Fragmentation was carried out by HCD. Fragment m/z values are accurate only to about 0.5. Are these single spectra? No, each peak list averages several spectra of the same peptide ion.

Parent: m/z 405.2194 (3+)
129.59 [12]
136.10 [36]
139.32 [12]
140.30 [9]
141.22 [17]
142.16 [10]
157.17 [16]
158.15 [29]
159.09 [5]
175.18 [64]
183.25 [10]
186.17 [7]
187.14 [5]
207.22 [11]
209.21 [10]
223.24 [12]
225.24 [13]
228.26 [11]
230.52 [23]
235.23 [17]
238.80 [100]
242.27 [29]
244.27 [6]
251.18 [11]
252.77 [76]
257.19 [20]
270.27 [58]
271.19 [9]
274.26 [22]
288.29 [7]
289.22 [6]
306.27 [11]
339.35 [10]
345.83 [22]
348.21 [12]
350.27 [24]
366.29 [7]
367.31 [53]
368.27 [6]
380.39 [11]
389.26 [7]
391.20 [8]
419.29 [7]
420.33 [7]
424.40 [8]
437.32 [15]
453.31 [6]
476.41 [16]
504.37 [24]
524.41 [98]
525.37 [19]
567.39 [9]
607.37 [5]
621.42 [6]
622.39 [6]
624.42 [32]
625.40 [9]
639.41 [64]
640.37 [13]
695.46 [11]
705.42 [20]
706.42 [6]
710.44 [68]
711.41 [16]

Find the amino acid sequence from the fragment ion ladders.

The precursor ion at m/z 405.2194 carries charge 3+, so its neutral mass is 1212.636 Da.

y-ion ladder, read starting at the C-terminus, from H2O plus a proton (19.018):
y1 175.18: +156.16 = R
y2 274.26: +99.08 = V
y3 437.32: +163.06 = Y
y4 524.41: +87.09 = S
y5 639.41: +115.00 = D
y6 710.44: +71.03 = A
Whole peptide (MH+) minus the last y ion: 503.20 = an unassigned stretch

b ladder, read from the N-terminal end, beginning with a proton (1.007):
b2 270.27: +269.26 = perhaps L/I + R (order unknown)
b3 367.31: +97.04 = P
b4 504.37: +137.06 = H

Result: <269.26>PHADSYVR, incomplete where a mass is shown.

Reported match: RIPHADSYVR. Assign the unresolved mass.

RI weighs 269.185, for the gap of 269.26.
Peptide mass: 1212.636 Da (calculated).

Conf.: 99%
Annotated peaks:
| m/z | ion |
|---|---|
| 136.10 | imm Y |
| 157.17 | y1-18 |
| 158.15 | y1-17 |
| 175.18 | y1 |
| 242.27 | a2 |
| 252.77 | b4^2 |
| 257.19 | y2-17 |
| 270.27 | b2 |
| 274.26 | y2 |
| 288.29 | b5^2 |
| 339.35 | a3 |
| 345.83 | b6^2 |
| 350.27 | b3-17 |
| 367.31 | b3 |
| 368.27 | b3 M+1 |
| 380.39 | b7-18^2 |
| 389.26 | b7^2 |
| 419.29 | y3-18 |
| 420.33 | y3-17 |
| 424.40 | y7^2 |
| 437.32 | y3 |
| 476.41 | a4 |
| 504.37 | b4 |
| 524.41 | y4 |
| 525.37 | y4 M+1 |
| 621.42 | y5-18 |
| 639.41 | y5 |
| 640.37 | y5 M+1 |
| 710.44 | y6 |
| 711.41 | y6 M+1 |